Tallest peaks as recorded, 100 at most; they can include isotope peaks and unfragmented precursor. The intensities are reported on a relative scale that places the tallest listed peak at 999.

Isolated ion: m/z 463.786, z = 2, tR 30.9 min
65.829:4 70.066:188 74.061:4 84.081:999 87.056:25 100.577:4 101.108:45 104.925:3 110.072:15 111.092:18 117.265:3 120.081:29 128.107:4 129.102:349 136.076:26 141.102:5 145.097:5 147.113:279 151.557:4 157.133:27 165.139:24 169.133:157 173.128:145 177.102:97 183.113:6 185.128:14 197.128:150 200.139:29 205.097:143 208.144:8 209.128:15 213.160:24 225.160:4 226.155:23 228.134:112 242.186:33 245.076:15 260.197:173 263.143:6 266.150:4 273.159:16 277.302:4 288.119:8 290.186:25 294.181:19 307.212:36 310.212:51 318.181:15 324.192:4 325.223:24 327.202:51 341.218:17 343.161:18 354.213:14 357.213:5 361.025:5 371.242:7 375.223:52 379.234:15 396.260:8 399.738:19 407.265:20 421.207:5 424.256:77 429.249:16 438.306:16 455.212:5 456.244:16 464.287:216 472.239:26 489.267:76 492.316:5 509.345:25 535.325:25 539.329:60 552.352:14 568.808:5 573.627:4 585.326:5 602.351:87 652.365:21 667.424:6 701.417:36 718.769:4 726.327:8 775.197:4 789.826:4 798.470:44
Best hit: KPVLNLDK
How sure: 98%
Next best: none in contention
Modifications: none
Explained intensity: 59%
Bond coverage: 6 of 7
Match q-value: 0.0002
Species: Saccharomyces cerevisiae
Precursor neutral mass: 925.557 Da
Specificity: one end was not made by the enzyme
Residues whose order the peaks leave open: L6-D7
Fragment annotation: [(70.07, "Imm-P"), (84.08, "Imm-K-NH3"), (87.06, "Imm-N"), (101.11, "a1"), (129.10, "y1-H2O"), (147.11, "y1"), (208.14, "b2-H2O"), (209.13, "b2-NH3"), (226.16, "b2"), (307.21, "b3-H2O"), (310.21, "int. PVL"), (325.22, "b3"), (327.20, "int. VLN"), (341.22, "int. LNL"), (343.16, "int. NLD"), (357.21, "y3-H2O"), (375.22, "y3"), (399.74, "y7^2"), (424.26, "int. PVLN"), (438.31, "b4"), (456.24, "int. LNLD"), (472.24, "y4-NH3"), (489.27, "y4"), (535.33, "b5-NH3"), (552.35, "b5"), (585.33, "y5-NH3"), (602.35, "y5"), (652.37, "int. PVLNLD"), (701.42, "y6"), (798.47, "y7")]

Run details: Organism(s): Saccharomyces cerevisiae. Conditions of this sample: medium: YPD. Proteolytic enzyme: trypsin. The instrument in this experiment was Q Exactive HF.